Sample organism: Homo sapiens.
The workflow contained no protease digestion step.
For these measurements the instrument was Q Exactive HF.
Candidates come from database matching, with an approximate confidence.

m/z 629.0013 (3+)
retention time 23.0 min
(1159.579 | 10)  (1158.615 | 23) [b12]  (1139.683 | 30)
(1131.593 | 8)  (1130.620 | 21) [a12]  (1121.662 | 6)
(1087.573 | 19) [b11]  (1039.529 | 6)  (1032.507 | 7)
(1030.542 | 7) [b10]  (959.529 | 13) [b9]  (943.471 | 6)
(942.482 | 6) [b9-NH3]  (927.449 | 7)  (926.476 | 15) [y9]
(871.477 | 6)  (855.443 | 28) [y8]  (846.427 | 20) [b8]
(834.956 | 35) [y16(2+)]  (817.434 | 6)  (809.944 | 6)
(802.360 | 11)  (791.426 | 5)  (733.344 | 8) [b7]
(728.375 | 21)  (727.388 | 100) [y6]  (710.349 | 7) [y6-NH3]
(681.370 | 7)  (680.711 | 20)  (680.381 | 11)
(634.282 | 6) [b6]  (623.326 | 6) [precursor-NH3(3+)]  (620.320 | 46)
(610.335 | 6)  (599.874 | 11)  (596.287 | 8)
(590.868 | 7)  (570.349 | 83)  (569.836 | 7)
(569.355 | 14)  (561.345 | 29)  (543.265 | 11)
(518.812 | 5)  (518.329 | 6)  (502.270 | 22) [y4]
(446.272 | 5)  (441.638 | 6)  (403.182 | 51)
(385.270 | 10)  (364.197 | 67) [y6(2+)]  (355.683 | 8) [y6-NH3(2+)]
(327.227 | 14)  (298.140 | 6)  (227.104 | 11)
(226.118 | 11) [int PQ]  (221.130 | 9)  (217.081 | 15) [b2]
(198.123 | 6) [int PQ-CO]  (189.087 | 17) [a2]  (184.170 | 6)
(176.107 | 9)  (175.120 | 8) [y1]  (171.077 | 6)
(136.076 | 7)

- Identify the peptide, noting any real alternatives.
  SESSSRVLLAGAPQAQQR
Confidence: firm
Runners-up: n/a

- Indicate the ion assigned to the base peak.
  The peak at m/z 727.388 belongs to y6, i.e. the last 6 residues (PQAQQR), charge 1+.

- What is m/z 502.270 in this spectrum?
  m/z 502.270 = y4; the last 4 residues (AQQR), charge 1+.